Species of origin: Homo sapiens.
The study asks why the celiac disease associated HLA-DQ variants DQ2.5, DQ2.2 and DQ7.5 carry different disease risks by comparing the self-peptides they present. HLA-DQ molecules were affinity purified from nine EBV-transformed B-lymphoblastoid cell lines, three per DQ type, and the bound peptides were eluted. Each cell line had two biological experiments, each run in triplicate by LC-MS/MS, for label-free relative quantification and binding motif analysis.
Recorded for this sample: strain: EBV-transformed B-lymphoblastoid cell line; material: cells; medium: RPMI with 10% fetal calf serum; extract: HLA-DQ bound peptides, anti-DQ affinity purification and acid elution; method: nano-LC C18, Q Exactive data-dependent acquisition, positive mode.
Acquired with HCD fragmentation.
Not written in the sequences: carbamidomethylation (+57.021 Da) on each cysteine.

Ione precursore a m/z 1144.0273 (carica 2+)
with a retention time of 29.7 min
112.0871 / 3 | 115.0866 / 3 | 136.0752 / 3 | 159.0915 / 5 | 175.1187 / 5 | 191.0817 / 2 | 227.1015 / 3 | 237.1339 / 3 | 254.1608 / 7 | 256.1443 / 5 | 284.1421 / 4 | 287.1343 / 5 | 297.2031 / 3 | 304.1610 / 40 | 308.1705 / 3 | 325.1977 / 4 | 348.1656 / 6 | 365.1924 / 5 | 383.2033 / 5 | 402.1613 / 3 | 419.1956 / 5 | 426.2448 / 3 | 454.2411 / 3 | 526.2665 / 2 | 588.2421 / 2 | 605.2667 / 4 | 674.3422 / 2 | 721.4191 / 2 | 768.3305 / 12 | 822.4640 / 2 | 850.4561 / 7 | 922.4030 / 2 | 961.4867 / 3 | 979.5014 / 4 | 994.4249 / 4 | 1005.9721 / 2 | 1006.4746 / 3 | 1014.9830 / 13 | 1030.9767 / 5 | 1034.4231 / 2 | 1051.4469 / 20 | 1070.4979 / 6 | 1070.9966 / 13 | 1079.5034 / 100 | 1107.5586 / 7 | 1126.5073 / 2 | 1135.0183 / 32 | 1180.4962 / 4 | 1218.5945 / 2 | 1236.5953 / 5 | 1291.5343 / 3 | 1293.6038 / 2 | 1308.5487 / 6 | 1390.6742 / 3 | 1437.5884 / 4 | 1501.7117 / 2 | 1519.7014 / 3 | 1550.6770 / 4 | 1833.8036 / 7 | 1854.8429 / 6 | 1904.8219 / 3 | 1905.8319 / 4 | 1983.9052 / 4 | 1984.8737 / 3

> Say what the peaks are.
304.1610 = y2 +RE, 605.2667 = y4 +WD, 768.3305 = y5 +Y, 994.4249 = y7 +PE, 1051.4469 = y8 +G, 1180.4962 = y9 +E, 1308.5487 = y10 +Q, 1437.5884 = y11 +E, 1550.6770 = y12 +I, 1833.8036 = y14 +PW, 1030.9767 = y16(2+) +RA, 1079.5034 = y17(2+) +P, 227.1015 = b2 +EP, 383.2033 = b3 +R, 454.2411 = b4 +A, 850.4561 = b7 +PWI, 979.5014 = b8 +E, 1107.5586 = b9 +Q, 1236.5953 = b10 +E, 1390.6742 = b12 +GP, 1070.4979 = b17(2+), 287.1343 = y2-NH3, 402.1613 = y3-NH3, 588.2421 = y4-NH3, 1034.4231 = y8-NH3, 1070.9966 = y17-NH3(2+), 365.1924 = b3-H2O, 961.4867 = b8-H2O, 1218.5945 = b10-H2O, 1501.7117 = b13-H2O, 426.2448 = a4, 822.4640 = a7, 1135.0183 = p-H2O(2+), 254.1608 = internal-PR, 325.1977 = internal-PRA, 526.2665 = internal-PWIE, 721.4191 = internal-PRAPWI, 112.0871 = imm R-NH3, 136.0752 = imm Y, 159.0915 = imm W

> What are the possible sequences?
EPRAPWIEQEGPEYWDRE
ID confidence: confident, 99%